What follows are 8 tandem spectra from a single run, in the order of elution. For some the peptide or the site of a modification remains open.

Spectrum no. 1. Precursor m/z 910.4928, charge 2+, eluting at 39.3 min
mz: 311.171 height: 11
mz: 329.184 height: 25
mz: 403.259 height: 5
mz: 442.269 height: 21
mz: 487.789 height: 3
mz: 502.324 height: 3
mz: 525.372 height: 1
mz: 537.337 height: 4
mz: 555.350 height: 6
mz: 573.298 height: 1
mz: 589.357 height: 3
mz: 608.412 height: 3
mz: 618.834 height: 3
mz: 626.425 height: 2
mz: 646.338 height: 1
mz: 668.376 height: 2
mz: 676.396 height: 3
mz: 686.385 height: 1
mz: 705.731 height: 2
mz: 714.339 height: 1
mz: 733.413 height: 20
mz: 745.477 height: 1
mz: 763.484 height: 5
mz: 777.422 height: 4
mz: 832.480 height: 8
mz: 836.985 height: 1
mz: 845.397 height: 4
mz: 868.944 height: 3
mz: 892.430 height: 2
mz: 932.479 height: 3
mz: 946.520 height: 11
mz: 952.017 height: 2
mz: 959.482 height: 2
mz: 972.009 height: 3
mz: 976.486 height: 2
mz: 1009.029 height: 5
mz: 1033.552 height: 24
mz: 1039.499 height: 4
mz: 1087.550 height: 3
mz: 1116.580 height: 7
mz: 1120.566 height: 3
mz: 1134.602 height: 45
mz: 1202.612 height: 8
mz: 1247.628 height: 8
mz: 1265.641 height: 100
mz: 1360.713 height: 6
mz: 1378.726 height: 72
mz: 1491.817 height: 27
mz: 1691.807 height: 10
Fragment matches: y_3+ +IE(me)K at 403.26 | y_4+ +V at 502.32 | y_5+ +S at 589.36 | y_6+ +S at 676.40 | y_7+ +G at 733.41 | y_8+ +V at 832.48 | y_9+ +N at 946.52 | y_10+ +S at 1033.55 | y_11+ +T at 1134.60 | y_12+ +M at 1265.64 | y_13+ +I at 1378.73 | y_14+ +L at 1491.82 | b_3+ +NTL at 329.18 | b_4+ +L at 442.27 | b_5+ +I at 555.35 | b_6+ +M at 686.39 | y_11-H2O+ at 1116.58 | y_12-H2O+ at 1247.63 | y_13-H2O+ at 1360.71 | b_3-H2O+ at 311.17 | b_5-H2O+ at 537.34 | b_6-H2O+ at 668.38
Putative peptide: NTLLIMTSNVGSSVIE(me)K
Estimated confidence: 0.80
Also possible: NTLLIMTSNVGSSVIEK(me), 0.05

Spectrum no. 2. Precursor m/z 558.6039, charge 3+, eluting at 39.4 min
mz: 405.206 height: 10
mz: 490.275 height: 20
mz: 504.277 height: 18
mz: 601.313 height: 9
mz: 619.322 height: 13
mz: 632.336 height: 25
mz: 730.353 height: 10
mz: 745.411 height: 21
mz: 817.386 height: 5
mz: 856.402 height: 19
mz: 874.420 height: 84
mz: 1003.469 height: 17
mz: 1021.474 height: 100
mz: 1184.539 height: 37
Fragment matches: y_5+ at 619.32 | y_6+ +E(-h2o) at 730.35 | y_7+ +S at 817.39 | y_9+ +FG at 1021.47 | b_11+ at 1184.54 | y_5-H2O+ at 601.31 | y_8-H2O+ at 856.40 | y_9-H2O+ at 1003.47
Putative peptide: ALAAYYFGSE(-h2o)EAMIR
Estimated confidence: 0.75
Also possible: ALAAYYFGS(-h2o)EEAMIR, 0.10; ALAAYYFGSEE(-h2o)AMIR, 0.05

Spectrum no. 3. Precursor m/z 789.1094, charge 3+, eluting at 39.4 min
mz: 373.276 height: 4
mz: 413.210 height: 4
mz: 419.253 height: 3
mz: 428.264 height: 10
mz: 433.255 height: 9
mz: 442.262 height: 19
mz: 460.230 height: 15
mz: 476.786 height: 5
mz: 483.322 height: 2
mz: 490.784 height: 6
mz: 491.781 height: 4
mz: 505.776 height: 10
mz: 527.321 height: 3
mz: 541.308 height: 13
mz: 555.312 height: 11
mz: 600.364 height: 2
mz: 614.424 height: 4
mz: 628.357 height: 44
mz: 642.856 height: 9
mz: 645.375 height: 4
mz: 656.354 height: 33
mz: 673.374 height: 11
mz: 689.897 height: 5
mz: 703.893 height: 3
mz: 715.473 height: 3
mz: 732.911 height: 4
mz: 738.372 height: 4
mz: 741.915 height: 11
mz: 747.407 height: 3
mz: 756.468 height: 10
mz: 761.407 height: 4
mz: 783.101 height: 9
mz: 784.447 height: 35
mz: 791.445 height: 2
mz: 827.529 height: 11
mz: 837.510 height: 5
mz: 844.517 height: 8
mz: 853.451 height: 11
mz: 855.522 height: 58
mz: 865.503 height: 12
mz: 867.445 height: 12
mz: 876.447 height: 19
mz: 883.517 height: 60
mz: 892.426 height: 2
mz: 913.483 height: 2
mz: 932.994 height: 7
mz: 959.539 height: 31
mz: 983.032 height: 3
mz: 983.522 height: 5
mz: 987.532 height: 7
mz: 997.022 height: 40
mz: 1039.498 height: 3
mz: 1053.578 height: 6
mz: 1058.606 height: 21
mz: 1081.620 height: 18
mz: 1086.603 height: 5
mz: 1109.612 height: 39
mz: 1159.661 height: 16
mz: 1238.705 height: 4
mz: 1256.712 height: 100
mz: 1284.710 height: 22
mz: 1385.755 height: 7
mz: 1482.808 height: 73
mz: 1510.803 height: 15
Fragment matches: y_5+ at 614.42 | y_6+ +T at 715.47 | y_7+ +E at 844.52 | y_8+ +D at 959.54 | y_9+ +V at 1058.61 | y_10+ +T at 1159.66 | y_11+ +P at 1256.71 | y_12+ +E at 1385.76 | y_13+ +P at 1482.81 | y_13++ at 741.92 | y_14++ +V at 791.45 | b_3+ +(fo)-RFQ at 460.23 | b_5+ +PV at 656.35 | b_6+ +K at 784.45 | b_7+ +V at 883.52 | b_7++ at 442.26 | b_8++ +P at 490.78 | b_9+ +E at 1109.61 | b_9++ at 555.31 | b_12++ +PTV at 703.89 | b_13++ +D at 761.41 | b_15++ +ET at 876.45 | b_16++ +I at 932.99 | b_17++ +Q at 997.02 | y_11-H2O+ at 1238.71 | b_7-H2O+ at 865.50 | b_7-H2O++ at 433.26 | b_15-H2O++ at 867.45 | a_5+ at 628.36 | a_7+ at 855.52 | a_9+ at 1081.62 | precursor-H2O+++ at 783.10
Putative peptide: (fo)-RFQPVKVPEPTVDETIQILK
Estimated confidence: 0.75

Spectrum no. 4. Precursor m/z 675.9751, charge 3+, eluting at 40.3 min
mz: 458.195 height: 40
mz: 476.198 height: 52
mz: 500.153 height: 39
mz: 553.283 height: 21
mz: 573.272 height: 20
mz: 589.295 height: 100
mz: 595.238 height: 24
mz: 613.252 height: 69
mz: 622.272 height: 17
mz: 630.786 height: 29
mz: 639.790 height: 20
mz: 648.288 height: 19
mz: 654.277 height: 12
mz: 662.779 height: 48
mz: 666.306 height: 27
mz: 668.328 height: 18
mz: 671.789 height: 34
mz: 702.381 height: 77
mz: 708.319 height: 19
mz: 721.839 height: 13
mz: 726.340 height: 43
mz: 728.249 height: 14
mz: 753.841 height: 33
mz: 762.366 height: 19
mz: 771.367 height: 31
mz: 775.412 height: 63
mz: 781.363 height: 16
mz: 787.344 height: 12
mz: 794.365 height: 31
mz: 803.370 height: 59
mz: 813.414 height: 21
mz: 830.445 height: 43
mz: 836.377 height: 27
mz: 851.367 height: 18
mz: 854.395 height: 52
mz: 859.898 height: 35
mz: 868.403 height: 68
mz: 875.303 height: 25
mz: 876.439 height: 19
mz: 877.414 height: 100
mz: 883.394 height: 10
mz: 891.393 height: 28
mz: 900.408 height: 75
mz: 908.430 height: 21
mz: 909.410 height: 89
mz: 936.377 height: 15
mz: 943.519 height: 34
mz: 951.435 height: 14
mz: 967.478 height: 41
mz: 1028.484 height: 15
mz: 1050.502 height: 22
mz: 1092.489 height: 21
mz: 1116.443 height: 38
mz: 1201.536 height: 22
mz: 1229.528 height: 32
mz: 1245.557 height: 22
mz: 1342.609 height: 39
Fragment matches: y_5+ at 613.25 | y_6+ +I at 726.34 | y_7+ +Q at 854.40 | y_8+ +L at 967.48 | y_10+ +M(ox)M at 1245.56 | y_12++ +FN at 753.84 | y_13++ +V at 803.37 | y_15++ +PD at 909.41 | b_7+ at 781.36 | y_5-H2O+ at 595.24 | y_6-H2O+ at 708.32 | y_7-H2O+ at 836.38 | y_11-NH3++ at 671.79 | y_12-CH4SO++ at 721.84 | y_13-CH4SO++ at 771.37 | y_13-H2O++ at 794.37 | y_15-CH4SO++ at 877.41 | y_15-H2O++ at 900.41
Putative peptide: AHPDVFNM(ox)MLQILEDGR, carrying an aluminium ion in place of three protons (+23.958 Da) at an undetermined site
Estimated confidence: 0.50
Also possible: AHPDVFNMM(ox)LQILEDGR with an aluminium ion in place of three protons (+23.958 Da); the site is not settled, 0.40

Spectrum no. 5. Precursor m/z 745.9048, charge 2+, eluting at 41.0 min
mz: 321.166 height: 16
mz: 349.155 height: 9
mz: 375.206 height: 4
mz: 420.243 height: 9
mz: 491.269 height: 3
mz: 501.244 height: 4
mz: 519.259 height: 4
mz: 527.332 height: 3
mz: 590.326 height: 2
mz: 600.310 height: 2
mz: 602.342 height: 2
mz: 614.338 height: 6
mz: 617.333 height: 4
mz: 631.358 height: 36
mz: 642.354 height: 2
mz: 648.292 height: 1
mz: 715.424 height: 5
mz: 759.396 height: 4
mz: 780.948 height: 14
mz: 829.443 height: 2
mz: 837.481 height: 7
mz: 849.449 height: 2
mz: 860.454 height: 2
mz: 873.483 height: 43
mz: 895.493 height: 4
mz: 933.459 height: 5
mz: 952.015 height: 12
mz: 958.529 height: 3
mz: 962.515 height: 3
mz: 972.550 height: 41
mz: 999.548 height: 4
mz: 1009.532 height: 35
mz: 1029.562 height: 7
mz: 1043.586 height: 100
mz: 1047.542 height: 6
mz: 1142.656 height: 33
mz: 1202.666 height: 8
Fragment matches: y_5+ at 631.36 | y_7+ +EI at 873.48 | y_8+ +V at 972.55 | y_9+ +A at 1043.59 | y_10+ +V at 1142.66 | b_4+ at 349.16 | b_6+ +VA at 519.26 | b_9+ +VEI at 860.45 | y_5-NH3+ at 614.34 | b_6-H2O+ at 501.24 | b_7-H2O+ at 600.31 | int. GFVA at 375.21
Putative peptide: GSGFVAVEIPFTPR(me)
Estimated confidence: 0.35

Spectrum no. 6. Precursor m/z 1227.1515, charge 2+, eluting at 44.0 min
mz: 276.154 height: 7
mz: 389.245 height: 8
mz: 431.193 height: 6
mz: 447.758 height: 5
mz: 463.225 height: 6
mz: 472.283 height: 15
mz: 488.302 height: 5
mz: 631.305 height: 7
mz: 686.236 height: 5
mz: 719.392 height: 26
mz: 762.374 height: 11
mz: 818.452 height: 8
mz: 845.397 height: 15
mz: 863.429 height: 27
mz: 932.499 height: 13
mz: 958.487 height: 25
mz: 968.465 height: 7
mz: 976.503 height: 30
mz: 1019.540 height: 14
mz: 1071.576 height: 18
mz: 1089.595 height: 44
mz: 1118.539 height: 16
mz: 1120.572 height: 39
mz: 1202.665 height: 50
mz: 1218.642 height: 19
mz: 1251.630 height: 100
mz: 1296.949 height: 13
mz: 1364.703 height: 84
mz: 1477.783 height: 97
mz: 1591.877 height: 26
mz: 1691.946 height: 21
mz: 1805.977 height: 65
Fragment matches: y_2+ +EK at 276.15 | y_3+ +I at 389.25 | y_4+ +V at 488.30 | y_7+ +GSS at 719.39 | y_8+ +V at 818.45 | y_9+ +N at 932.50 | y_10+ +S at 1019.54 | y_11+ +T at 1120.57 | y_12+ +M at 1251.63 | y_13+ +I at 1364.70 | y_14+ +L at 1477.78 | y_16+ +TL at 1691.95 | y_17+ +N at 1805.98 | b_6+ at 762.37 | b_7+ +T at 863.43 | b_8+ +L at 976.50 | b_9+ +L at 1089.60 | b_10+ +I at 1202.67 | b_5-NH3+ at 631.31 | b_8-H2O+ at 958.49 | b_9-H2O+ at 1071.58 | precursor-NH3++ at 1218.64
Putative peptide: (cam)-TVDFKNTLLIMTSNVGSSVIEK
Estimated confidence: 0.35
Also possible: TVDFK(cam)NTLLIMTSNVGSSVIEK, 0.35

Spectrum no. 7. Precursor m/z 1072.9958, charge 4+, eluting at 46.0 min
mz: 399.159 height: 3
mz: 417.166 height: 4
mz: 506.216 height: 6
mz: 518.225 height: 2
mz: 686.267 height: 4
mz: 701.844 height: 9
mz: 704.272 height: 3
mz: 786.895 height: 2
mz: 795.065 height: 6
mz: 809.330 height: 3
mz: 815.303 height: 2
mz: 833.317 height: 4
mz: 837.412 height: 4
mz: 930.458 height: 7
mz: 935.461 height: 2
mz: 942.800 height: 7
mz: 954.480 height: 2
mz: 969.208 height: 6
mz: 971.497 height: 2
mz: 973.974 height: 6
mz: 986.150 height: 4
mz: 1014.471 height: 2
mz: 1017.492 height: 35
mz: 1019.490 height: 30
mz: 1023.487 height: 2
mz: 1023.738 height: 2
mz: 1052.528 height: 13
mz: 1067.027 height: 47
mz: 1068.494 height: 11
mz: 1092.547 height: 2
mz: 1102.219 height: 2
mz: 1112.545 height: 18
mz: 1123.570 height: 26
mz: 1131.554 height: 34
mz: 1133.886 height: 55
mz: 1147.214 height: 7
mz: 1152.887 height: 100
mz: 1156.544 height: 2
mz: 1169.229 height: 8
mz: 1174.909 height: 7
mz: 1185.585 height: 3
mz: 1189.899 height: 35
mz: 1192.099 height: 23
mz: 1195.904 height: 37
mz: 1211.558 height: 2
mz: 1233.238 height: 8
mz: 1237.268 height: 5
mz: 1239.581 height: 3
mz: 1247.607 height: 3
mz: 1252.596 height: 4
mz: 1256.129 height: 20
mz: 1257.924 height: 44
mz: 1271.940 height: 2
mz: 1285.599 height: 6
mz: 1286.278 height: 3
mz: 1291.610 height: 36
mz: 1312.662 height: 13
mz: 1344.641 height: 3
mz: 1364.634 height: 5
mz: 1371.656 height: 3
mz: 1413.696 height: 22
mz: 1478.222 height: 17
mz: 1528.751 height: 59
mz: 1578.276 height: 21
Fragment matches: y_4+ at 506.22 | y_7+ +STD at 809.33 | y_20++ at 1131.55 | y_30+++ at 1133.89 | y_31+++ +G at 1152.89 | y_32+++ +E at 1195.90 | y_34+++ +GE at 1257.92 | y_35+++ +T at 1291.61 | b_4+ at 417.17 | b_7+ +TGE at 704.27 | b_8+ +E at 833.32 | b_33+++ at 1189.90 | b_7-H2O+ at 686.27 | b_8-H2O+ at 815.30 | precursor-H2O++++ at 1068.49
Putative peptide: AESETGEEGPMVTESDIQHIVSSWTGIPVEK(cam)VSTDESDR
Estimated confidence: 0.20
Also possible: AESETGEEGPMVTESDIQHIVSSWTGIPVE(cam)KVSTDESDR, 0.05

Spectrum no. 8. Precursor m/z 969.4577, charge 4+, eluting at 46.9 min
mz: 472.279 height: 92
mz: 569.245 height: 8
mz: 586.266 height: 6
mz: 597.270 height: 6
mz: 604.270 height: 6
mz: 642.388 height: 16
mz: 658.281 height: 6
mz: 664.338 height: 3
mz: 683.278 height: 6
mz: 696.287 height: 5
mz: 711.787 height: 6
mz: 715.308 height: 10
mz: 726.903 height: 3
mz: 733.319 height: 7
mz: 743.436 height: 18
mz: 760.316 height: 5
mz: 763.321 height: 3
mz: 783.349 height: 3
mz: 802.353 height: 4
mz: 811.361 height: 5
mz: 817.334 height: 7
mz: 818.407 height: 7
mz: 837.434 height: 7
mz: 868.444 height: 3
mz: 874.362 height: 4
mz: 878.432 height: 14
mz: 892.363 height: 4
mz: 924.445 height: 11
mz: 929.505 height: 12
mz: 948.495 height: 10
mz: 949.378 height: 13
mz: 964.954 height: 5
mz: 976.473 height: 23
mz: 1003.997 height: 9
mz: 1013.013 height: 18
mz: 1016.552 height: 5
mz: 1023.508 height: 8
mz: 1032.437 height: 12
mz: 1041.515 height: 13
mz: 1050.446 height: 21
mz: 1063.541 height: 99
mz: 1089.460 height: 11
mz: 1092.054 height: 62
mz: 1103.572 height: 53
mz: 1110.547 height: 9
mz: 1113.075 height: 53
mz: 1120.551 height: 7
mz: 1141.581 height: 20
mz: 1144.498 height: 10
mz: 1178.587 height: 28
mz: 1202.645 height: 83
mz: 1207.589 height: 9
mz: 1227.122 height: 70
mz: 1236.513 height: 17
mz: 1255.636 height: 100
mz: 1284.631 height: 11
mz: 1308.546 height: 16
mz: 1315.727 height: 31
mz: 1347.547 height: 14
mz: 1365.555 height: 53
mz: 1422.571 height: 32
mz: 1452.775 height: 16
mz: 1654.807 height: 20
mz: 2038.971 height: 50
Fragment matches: y_4+ at 472.28 | y_6+ +GI at 642.39 | y_7+ +T at 743.44 | y_8+ +W at 929.51 | y_9+ +S at 1016.55 | y_10+ +S at 1103.57 | y_11+ +V at 1202.65 | y_12+ +I at 1315.73 | y_13+ +H at 1452.78 | y_13++ at 726.90 | y_17++ at 948.50 | y_18++ +E at 1013.01 | y_19++ +T at 1063.54 | y_20++ +V at 1113.08 | y_21++ +M at 1178.59 | y_22++ +P at 1227.12 | y_22+++ at 818.41 | y_23++ +G at 1255.64 | y_23+++ at 837.43 | b_5+ at 604.27 | b_6+ +E at 733.32 | b_8+ +SE at 949.38 | b_9+ +T at 1050.45 | b_11+ +GE at 1236.51 | b_12+ +E at 1365.56 | b_12++ at 683.28 | b_13+ +G at 1422.57 | b_13++ at 711.79 | b_14++ +P at 760.32 | y_18-H2O++ at 1004.00 | b_5-H2O+ at 586.27 | b_6-H2O+ at 715.31 | b_7-H2O+ at 802.35 | b_9-H2O+ at 1032.44 | b_10-H2O+ at 1089.46 | b_12-H2O+ at 1347.55 | b_15-NH3++ at 817.33 | precursor-H2O++++ at 964.95
Putative peptide: EMSK(cam)AESETGEEGPMVTESDIQHIVSSWTGIPVEK
Estimated confidence: 0.50
Also possible: E(cam)MSKAESETGEEGPMVTESDIQHIVSSWTGIPVEK, 0.15

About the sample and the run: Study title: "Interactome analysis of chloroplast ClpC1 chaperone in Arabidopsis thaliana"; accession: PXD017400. The sample was obtained from Arabidopsis thaliana. Digestion: trypsin. Analysis was carried out on Q Exactive.